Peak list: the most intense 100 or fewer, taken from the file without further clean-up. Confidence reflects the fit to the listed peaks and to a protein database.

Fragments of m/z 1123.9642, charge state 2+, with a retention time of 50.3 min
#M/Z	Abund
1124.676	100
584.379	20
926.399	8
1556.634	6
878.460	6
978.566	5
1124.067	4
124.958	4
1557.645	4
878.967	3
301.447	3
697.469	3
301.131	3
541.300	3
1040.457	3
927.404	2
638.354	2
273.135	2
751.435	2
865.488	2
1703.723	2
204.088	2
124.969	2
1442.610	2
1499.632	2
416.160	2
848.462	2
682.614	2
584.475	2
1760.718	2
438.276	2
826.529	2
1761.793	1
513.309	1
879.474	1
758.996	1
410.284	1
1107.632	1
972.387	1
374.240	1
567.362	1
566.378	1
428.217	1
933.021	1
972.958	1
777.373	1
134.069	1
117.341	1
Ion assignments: 273.14 is a2; 301.13 is b2; 416.16 is b3; 1040.46 is y8; 1442.61 is y13; 1499.63 is y14; 1703.72 is y16
Leading candidate: NWDAGFGGGGSSNNPC(cam)TETYR, probable, 90%
Mods: carbamidomethylation on C16
Monoisotopic mass: 2245.9083 Da
Explained intensity: 7%
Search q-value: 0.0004

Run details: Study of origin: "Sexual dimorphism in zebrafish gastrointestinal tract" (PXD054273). The sample was prepared from Danio rerio. Sample details: material: gastrointestinal tract. The protease used was trypsin. MS/MS on Q Exactive HF, fragmentation by HCD.